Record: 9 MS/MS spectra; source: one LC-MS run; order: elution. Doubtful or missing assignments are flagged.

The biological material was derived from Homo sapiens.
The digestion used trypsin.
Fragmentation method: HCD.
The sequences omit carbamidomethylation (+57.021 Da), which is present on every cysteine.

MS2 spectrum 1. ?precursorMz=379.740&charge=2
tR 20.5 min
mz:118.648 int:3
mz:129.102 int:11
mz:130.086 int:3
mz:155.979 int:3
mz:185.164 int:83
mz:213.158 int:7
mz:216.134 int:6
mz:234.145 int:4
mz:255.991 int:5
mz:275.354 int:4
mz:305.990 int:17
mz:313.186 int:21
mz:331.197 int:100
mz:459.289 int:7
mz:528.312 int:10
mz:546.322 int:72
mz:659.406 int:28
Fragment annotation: y1-H2O+ at 129.102, y1-NH3+ at 130.086, a2+ at 185.164, b2+ at 213.158, y2-H2O+ at 216.134, y2+ at 234.145, y3-H2O+ at 313.186, y3+ at 331.197, y4+ at 459.289, y5-H2O+ at 528.312, y5+ at 546.322, y6+ at 659.406
Match: VISKPSK - very likely
Explained intensity: 92%

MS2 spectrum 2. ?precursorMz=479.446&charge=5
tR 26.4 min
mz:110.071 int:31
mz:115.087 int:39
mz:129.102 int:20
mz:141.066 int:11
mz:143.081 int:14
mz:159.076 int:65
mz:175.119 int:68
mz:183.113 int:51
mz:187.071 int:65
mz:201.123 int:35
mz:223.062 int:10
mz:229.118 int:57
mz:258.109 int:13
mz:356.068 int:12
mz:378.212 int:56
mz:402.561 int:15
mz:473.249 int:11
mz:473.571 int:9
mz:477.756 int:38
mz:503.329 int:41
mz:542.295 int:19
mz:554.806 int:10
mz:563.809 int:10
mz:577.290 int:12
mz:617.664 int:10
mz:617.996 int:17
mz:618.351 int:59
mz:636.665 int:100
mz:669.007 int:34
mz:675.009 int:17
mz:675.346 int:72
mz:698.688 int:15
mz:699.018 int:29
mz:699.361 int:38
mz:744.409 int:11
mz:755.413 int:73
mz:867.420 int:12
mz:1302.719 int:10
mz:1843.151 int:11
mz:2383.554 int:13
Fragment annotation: imm H at 110.071, internal-AA-CO at 115.087, internal-AA at 143.081, internal-DA-CO at 159.076, y1+ at 175.119, internal-DA at 187.071, a2+ at 201.123, b2+ at 229.118, internal-DAA at 258.109, y6++ at 378.212, y4+ at 503.329, y14+++ at 542.295, y16+++ at 617.664, y16+++ isotope at 617.996, y5+ at 618.351, y17+++ at 636.665, y18+++ at 675.009, y19+++ at 698.688, y19+++ isotope at 699.018, y13++ at 744.409, y6+ at 755.413
Match: LDAADGPEHGRPATHLHDTVKR - near certain
Explained intensity: 68%

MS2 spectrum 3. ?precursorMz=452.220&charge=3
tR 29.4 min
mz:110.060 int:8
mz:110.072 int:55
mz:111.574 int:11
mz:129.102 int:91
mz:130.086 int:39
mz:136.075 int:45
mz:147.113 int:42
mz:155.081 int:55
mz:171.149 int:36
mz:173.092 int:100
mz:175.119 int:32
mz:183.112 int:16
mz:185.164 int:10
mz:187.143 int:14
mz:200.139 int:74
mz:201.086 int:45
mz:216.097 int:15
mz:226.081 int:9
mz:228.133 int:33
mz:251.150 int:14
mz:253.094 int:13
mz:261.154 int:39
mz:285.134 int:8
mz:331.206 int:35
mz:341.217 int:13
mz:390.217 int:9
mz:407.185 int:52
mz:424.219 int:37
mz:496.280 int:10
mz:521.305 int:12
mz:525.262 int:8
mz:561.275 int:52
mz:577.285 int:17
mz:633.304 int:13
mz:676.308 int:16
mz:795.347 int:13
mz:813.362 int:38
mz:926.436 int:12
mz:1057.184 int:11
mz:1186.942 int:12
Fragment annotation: imm H at 110.072, y1-H2O+ at 129.102, y1-NH3+ at 130.086, imm Y at 136.075, y1+ at 147.113, a2+ at 173.092, internal-NL-CO at 200.139, b2+ at 201.086, internal-NL at 228.133, internal-LH at 251.150, internal-HD at 253.094, y3+ at 261.154, internal-NLL at 341.217, y7++ at 407.185, y4+ at 424.219, y5+ at 561.275, y10++ at 577.285, y11-NH3++ at 633.304, y6+ at 676.308, y7-H2O+ at 795.347, y7+ at 813.362, y8+ at 926.436
Match: AENLLHDHYGGK at M+1 - very likely
Explained intensity: 73%

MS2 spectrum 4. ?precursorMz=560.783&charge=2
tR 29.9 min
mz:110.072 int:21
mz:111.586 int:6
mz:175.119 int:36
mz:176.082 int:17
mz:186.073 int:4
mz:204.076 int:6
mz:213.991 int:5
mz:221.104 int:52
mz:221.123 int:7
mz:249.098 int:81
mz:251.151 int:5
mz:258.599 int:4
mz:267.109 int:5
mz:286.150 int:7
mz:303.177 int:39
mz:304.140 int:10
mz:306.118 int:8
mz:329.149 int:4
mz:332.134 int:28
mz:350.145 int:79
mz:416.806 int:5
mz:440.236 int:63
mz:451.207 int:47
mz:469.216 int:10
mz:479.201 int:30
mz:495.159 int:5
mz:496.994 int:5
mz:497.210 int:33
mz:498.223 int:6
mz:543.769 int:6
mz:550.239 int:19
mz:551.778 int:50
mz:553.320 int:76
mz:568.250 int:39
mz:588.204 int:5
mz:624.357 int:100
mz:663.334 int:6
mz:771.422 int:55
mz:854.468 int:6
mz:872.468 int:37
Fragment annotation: imm H at 110.072, y1+ at 175.119, a2+ at 221.104, b2+ at 249.098, internal-LH at 251.151, y2-NH3+ at 286.150, y2+ at 303.177, b3-H2O+ at 332.134, b3+ at 350.145, y3+ at 440.236, a4+ at 469.216, b4-H2O+ at 479.201, b4+ at 497.210, b5-H2O+ at 550.239, parent-H2O++ at 551.778, y4+ at 553.320, b5+ at 568.250, y5+ at 624.357, y6+ at 771.422, y7-H2O+ at 854.468, y7+ at 872.468
Match: (pyro)-QHTFALHQR - near certain
Explained intensity: 84%

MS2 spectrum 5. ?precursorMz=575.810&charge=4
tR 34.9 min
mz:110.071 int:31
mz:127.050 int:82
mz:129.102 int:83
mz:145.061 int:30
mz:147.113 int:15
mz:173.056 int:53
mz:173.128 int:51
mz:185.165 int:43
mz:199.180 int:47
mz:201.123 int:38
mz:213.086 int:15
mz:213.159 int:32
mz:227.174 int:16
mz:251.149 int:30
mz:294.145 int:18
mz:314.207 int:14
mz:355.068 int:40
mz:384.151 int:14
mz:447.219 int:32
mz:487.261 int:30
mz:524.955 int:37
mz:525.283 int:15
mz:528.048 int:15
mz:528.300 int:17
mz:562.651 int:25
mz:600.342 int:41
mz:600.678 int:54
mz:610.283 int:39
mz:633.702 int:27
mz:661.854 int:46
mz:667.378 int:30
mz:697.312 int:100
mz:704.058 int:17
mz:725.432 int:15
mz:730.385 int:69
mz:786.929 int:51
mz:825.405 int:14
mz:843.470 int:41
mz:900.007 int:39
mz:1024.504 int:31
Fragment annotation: imm H at 110.071, y1-H2O+ at 129.102, a2+ at 145.061, y1+ at 147.113, b2+ at 173.056, internal-TV-CO at 173.128, internal-VL-CO at 185.165, internal-LI-CO at 199.180, internal-TV at 201.123, internal-VL at 213.159, internal-LI at 227.174, internal-LH at 251.149, internal-TVL at 314.207, y4+ at 447.219, y13+++ at 487.261, y14+++ at 524.955, b10++ at 525.283, y15+++ at 562.651, y16+++ at 600.342, y16+++ isotope at 600.678, y5+ at 610.283, y12++ at 661.854, y6+ at 697.312, y13++ at 730.385, y14++ at 786.929, y7+ at 825.405, y15++ at 843.470, y16++ at 900.007, y9+ at 1024.504
Match: GDQ(deam)TVLILHAKVAQKSYGNEK - very likely; GDQTVLILHAKVAQKSYGNEK at M+1 - long shot
Explained intensity: 80%

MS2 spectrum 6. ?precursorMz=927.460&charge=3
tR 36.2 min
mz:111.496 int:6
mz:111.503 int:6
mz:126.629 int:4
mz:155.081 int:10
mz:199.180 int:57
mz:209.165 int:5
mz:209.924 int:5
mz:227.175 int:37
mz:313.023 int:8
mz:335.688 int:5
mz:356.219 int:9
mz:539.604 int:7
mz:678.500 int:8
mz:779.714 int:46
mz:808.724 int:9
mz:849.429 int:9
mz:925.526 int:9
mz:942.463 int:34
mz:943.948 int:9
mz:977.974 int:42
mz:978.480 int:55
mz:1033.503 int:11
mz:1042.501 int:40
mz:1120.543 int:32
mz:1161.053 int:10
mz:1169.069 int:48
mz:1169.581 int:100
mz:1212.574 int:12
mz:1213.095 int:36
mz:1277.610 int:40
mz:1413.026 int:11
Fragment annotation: internal-PG at 155.081, a2+ at 199.180, b2-H2O+ at 209.165, b2+ at 227.175, b3+ at 356.219, y24+++ at 808.724, y16++ at 849.429, y9+ at 925.526, y18++ at 942.463, y19++ at 977.974, y19++ isotope at 978.480, y20-H2O++ at 1033.503, y20++ at 1042.501, y22++ at 1120.543, y23++ at 1169.069, y23++ isotope at 1169.581, y24++ at 1212.574
Match: LLESPGVEAGEGEAEKEEAGAQGRPLR at M+1 - toss-up; LLESPGVEAGEGEAEKEEAGAQ(deam)GRPLR - toss-up

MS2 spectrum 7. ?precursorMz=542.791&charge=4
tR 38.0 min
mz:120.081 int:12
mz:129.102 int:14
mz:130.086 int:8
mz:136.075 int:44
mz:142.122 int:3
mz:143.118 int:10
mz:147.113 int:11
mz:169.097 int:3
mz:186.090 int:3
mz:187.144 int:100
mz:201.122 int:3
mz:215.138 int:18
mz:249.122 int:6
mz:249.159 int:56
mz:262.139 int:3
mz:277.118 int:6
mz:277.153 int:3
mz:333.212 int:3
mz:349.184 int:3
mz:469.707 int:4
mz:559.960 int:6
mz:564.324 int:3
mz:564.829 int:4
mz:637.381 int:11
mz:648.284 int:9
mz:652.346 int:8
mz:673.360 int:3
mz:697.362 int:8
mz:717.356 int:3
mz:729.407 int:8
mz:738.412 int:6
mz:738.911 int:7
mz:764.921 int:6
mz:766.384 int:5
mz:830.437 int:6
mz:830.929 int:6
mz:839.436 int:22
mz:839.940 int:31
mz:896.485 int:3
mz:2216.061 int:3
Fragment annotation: imm F at 120.081, y1-H2O+ at 129.102, y1-NH3+ at 130.086, imm Y at 136.075, y1+ at 147.113, a2+ at 187.144, internal-IS at 201.122, b2+ at 215.138, internal-LY-CO at 249.159, internal-LY at 277.153, y3+ at 333.212, y14+++ at 559.960, y9-H2O++ at 564.324, y9-H2O++ isotope at 564.829, y10++ at 637.381, y12-H2O++ at 729.407, y12++ at 738.412, y12++ isotope at 738.911, y14-H2O++ at 830.437, y14-NH3++ at 830.929, y14++ at 839.436, y14++ isotope at 839.940
Match: TLYISDSDKRKHFMLSVK - very likely
Explained intensity: 81%

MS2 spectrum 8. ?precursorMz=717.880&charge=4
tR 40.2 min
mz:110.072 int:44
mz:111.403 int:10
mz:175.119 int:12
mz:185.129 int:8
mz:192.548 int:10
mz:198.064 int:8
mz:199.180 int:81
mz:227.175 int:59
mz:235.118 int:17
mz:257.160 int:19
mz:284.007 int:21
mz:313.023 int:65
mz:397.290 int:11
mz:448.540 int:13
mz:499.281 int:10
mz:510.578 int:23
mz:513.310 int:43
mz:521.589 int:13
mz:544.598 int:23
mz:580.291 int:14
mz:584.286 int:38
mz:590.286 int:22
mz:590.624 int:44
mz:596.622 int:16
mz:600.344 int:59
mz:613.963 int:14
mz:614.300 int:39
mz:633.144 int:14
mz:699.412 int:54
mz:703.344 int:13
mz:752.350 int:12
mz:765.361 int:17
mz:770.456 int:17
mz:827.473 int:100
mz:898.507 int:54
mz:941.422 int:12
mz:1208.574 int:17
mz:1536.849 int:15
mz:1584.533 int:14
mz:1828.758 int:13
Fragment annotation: imm H at 110.072, y1+ at 175.119, internal-AL at 185.129, b2+ at 235.118, y5++ at 257.160, b14+++ at 510.578, y5+ at 513.310, y6+ at 600.344, y7+ at 699.412, b14++ at 765.361, y8+ at 770.456, y9+ at 827.473, y10+ at 898.507
Match: HPPEQTNGVHTPPHVASALAGAVSPGALR - very likely
Explained intensity: 43%

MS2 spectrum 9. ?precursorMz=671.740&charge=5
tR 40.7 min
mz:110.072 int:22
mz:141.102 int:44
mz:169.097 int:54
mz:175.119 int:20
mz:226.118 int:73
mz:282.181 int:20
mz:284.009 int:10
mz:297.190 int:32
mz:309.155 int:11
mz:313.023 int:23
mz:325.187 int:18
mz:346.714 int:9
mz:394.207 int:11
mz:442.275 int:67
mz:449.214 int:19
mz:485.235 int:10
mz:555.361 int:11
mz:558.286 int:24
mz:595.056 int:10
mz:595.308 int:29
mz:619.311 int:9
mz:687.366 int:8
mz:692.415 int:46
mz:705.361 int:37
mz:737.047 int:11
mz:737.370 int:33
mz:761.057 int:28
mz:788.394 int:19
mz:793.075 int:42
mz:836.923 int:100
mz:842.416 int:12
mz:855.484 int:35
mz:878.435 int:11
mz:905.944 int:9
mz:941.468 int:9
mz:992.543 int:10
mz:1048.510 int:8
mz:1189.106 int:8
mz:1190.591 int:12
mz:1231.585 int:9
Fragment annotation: imm H at 110.072, internal-PA-CO at 141.102, internal-PA at 169.097, y1+ at 175.119, internal-PQ at 226.118, internal-PAL at 282.181, internal-PAGV at 325.187, y6++ at 346.714, internal-PQPA at 394.207, y4+ at 442.275, b5+ at 485.235, y5+ at 555.361, y14+++ at 558.286, y6+ at 692.415, y19+++ at 737.047, y13++ at 788.394, y21+++ at 793.075, y14++ at 836.923, y7+ at 855.484, b10+ at 878.435, y8+ at 992.543, y18++ at 1048.510, y21++ at 1189.106
Match: ASTPQPAPAGVPALASQHPPEEEVHYHLPVAR at M+1 - toss-up; ASTPQPAPAGVPALASQ(deam)HPPEEEVHYHLPVAR - long shot; ASTPQ(deam)PAPAGVPALASQHPPEEEVHYHLPVAR - long shot